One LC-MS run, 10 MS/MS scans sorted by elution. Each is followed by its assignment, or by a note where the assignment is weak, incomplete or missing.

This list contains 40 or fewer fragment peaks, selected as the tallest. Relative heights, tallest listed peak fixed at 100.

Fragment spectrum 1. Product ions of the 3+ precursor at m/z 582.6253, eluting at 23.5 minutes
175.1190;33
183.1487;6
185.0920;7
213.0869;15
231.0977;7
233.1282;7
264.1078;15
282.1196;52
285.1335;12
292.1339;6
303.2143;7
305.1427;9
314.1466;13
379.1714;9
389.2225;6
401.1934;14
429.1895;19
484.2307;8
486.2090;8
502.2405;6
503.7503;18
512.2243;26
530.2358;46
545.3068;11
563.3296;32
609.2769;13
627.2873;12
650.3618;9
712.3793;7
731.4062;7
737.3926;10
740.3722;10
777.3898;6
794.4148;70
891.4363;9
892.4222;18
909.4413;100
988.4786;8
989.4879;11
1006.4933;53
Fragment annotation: y1 = 175.1190; internal SP = 185.0920; internal PN[Deamidated] = 213.0869; b3-H2O = 264.1078; b3 = 282.1196; internal HF = 285.1335; y2 = 303.2143; b6-H2O++ = 305.1427; b6++ = 314.1466; a4 = 401.1934; b4 = 429.1895; a5 = 502.2405; y9++ = 503.7503; b5-H2O = 512.2243; b5 = 530.2358; y4 = 563.3296; b6-H2O = 609.2769; b6 = 627.2873; y5 = 650.3618; a7 = 712.3793; y6 = 737.3926; b7 = 740.3722; y7-NH3 = 777.3898; y7 = 794.4148; y8-H2O = 891.4363; y8-NH3 = 892.4222; y8 = 909.4413; y9-H2O = 988.4786; y9 = 1006.4933
First choice: SGHFTPIPN[Deamidated]GSSPYKR, probability 0.90

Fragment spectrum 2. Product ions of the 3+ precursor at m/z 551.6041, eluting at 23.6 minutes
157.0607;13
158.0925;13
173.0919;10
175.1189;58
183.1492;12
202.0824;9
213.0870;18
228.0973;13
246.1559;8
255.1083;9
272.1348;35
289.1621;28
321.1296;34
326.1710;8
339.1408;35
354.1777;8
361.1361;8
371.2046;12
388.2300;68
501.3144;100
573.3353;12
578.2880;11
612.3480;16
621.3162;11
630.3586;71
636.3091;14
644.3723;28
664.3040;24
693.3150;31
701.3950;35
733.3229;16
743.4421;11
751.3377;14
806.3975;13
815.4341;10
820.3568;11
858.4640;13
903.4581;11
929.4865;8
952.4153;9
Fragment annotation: b2-H2O = 157.0607; y1-NH3 = 158.0925; y1 = 175.1189; y5-H2O = 612.3480; y5 = 630.3586; y7 = 815.4341; b8-H2O = 820.3568
First choice: SSGADTYRANINDLR, probability 0.50; anything else, probability 0.50

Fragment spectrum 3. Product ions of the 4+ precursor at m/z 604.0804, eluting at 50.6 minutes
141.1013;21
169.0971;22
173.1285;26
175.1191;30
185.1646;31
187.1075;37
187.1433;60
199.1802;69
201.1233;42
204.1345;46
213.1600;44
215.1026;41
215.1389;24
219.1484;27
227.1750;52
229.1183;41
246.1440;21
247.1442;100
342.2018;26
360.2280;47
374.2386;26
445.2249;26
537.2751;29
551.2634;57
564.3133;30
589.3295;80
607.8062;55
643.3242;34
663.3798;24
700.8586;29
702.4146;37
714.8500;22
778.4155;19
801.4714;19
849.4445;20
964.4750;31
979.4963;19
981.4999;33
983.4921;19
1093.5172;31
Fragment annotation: a2 = 187.1075; y2 = 204.1345; b2 = 215.1026; y4 = 374.2386; y7 = 589.3295; y8 = 702.4146; b12++ = 714.8500
First choice: VDLPDHFDRPVHIAVIGGTGLGK, probability 0.90

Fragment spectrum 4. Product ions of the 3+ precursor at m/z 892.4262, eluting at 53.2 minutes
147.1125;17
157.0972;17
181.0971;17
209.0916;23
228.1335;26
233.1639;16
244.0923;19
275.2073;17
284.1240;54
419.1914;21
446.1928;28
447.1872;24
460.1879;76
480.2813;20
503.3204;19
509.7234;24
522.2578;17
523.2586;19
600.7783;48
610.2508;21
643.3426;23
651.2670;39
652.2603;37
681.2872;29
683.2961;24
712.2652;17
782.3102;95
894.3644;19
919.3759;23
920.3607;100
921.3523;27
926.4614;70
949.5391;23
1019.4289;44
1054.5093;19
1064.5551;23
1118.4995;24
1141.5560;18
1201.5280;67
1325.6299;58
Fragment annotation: y1 = 147.1125; b2-NH3 = 209.0916; internal PAD = 284.1240; internal PADY = 447.1872; y4 = 480.2813; internal PADYY = 610.2508; y5 = 643.3426; b6-H2O = 652.2603; internal PADYYA = 681.2872; b8-H2O = 920.3607; y8 = 926.4614; b9-H2O = 1019.4289; y10 = 1054.5093; b10-H2O = 1118.4995; y11 = 1141.5560; y13 = 1325.6299
First choice: QPVDN[Deamidated]DMHVVTLPSSGAPADYYAVK, probability 0.50; Q[Deamidated]PVDNDMHVVTLPSSGAPADYYAVK, probability 0.35; anything else, probability 0.15

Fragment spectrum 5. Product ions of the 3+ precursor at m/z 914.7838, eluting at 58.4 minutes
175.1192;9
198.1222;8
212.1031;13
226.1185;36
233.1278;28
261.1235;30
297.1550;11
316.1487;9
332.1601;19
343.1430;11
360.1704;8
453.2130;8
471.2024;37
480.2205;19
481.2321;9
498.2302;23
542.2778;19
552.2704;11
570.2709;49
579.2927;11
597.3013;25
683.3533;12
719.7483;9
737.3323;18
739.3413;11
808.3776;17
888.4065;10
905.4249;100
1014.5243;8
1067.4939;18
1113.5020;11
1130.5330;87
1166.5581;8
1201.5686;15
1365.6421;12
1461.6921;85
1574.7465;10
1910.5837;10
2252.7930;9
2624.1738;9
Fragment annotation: y1 = 175.1192; internal PQ-CO = 198.1222; internal GGP = 212.1031; internal PQ = 226.1185; internal PY-CO = 233.1278; internal PY = 261.1235; internal APQ = 297.1550; internal PYA = 332.1601; internal PGGM = 343.1430; y9++ = 453.2130; internal PGGMQ = 471.2024; b7-H2O = 480.2205; b7 = 498.2302; internal PGGMQV = 570.2709; b8-H2O = 579.2927; b8 = 597.3013; y7 = 737.3323; y8 = 808.3776; y9-NH3 = 888.4065; y9 = 905.4249; b13 = 1067.4939; y11-NH3 = 1113.5020; y11 = 1130.5330; b14 = 1166.5581; y12 = 1201.5686; y14 = 1461.6921; y15 = 1574.7465
First choice: SGGPAGAVPGGMQVIPYAPQPAGGNYGNR as its M+2 isotope, probability 0.90

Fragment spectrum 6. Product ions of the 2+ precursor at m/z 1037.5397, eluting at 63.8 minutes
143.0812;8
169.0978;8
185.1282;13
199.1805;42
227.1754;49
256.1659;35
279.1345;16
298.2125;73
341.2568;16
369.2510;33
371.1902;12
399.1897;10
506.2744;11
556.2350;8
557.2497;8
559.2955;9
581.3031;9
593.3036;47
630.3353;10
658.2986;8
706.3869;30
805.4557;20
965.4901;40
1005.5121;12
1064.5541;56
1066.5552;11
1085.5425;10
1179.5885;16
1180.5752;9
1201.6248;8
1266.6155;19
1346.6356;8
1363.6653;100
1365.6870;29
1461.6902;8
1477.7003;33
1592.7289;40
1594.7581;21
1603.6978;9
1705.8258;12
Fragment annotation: internal AA = 143.0812; internal IA = 185.1282; a2 = 199.1805; b2 = 227.1754; internal IAA = 256.1659; y2 = 279.1345; b3 = 298.2125; a4 = 341.2568; b4 = 369.2510; internal AAID = 371.1902; internal PSDV = 399.1897; y4 = 506.2744; y5 = 593.3036; y6 = 706.3869; y7 = 805.4557; y8 = 965.4901; y9 = 1064.5541; y10 = 1179.5885; y11 = 1266.6155; y12-NH3 = 1346.6356; y12 = 1363.6653; y13 = 1477.7003; y14 = 1592.7289; y15 = 1705.8258
First choice: IIAAIDNPSDVC[Carbamidomethyl]VISARPY, probability 0.99

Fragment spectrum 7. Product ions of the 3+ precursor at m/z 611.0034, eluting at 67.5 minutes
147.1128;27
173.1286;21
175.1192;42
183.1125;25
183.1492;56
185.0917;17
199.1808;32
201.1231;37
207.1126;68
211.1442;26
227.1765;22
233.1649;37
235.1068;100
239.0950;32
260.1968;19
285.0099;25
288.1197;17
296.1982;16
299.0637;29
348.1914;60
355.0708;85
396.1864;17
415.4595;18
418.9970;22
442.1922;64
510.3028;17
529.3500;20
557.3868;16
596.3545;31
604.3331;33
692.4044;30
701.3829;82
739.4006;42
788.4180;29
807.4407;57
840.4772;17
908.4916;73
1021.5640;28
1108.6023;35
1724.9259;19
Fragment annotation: y1 = 147.1128; a2 = 207.1126; b2 = 235.1068; y2 = 260.1968; b3 = 348.1914; internal PSAAD = 442.1922; y6 = 604.3331; y7 = 701.3829; y8 = 788.4180
First choice: AYLLLGLGGNASPSAADIK, probability 0.90

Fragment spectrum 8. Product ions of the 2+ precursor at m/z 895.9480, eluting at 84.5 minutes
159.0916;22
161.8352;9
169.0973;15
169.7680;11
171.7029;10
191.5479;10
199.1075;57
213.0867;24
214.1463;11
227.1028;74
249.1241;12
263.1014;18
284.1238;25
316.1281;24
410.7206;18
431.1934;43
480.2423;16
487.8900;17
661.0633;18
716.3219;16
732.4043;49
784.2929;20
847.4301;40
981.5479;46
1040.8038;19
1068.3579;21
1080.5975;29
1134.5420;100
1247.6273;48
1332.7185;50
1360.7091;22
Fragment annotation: immonium W = 159.0916; y2-H2O = 316.1281; y3 = 431.1934; b6 = 732.4043; b7 = 847.4301; b10 = 1134.5420; b11 = 1247.6273; a12 = 1332.7185; b12 = 1360.7091
First choice: RVFITDDATDLIPEW, probability 0.90

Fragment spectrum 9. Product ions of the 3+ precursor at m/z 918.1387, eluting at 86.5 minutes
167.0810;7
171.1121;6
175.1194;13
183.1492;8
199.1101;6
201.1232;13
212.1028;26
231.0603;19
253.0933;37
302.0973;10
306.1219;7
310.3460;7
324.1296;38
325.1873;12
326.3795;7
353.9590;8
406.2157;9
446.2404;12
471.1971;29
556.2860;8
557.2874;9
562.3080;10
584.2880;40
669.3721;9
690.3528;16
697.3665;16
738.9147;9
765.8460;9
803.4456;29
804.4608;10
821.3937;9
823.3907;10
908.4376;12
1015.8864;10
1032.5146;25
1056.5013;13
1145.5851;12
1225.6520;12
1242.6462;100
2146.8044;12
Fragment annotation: internal IG = 171.1121; y1 = 175.1194; internal NP = 212.1028; b2 = 253.0933; b3-H2O = 306.1219; b3 = 324.1296; internal PNL = 325.1873; y4 = 446.2404; b4 = 471.1971; a5 = 556.2860; a5 M+1 = 557.2874; b5 = 584.2880; a6 = 669.3721; y6 = 690.3528; b6 = 697.3665; y7 = 803.4456; b17-NH3++ = 908.4376; y9 = 1032.5146; b10 = 1056.5013; y10 = 1145.5851; y11 = 1242.6462
First choice: DHAFIIGSTNPNLQPLNDLMLAAER as its M+2 isotope, probability 0.98

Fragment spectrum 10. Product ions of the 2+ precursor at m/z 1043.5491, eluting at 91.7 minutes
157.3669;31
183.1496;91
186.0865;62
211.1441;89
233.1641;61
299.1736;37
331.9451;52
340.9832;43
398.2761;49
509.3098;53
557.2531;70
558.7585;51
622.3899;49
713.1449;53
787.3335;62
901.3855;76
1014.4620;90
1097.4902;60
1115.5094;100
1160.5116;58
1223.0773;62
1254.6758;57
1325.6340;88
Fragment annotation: internal LGQ = 299.1736; internal PLLGQ = 509.3098; b5 = 557.2531; internal PLLGQL = 622.3899; b7 = 787.3335; b8 = 901.3855; b9 = 1014.4620; b10-H2O = 1097.4902; b10 = 1115.5094; b12 = 1325.6340
First choice: AHANYTENLTPLLGQLFIA, probability 0.85; anything else, probability 0.15

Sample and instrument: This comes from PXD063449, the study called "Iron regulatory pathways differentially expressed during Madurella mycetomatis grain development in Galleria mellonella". Sample origin: Madurella mycetomatis. The sample: strain: MM55; material: mycelia; treatment: iron limitation; time: 7 days; medium: iron-deplete yeast nitrogen base with glucose and glutamine, pH 6.5; extract: SDS lysate, FASP tryptic digest. Digest: trypsin. Acquisition details: instrument Q Exactive, fragmentation HCD.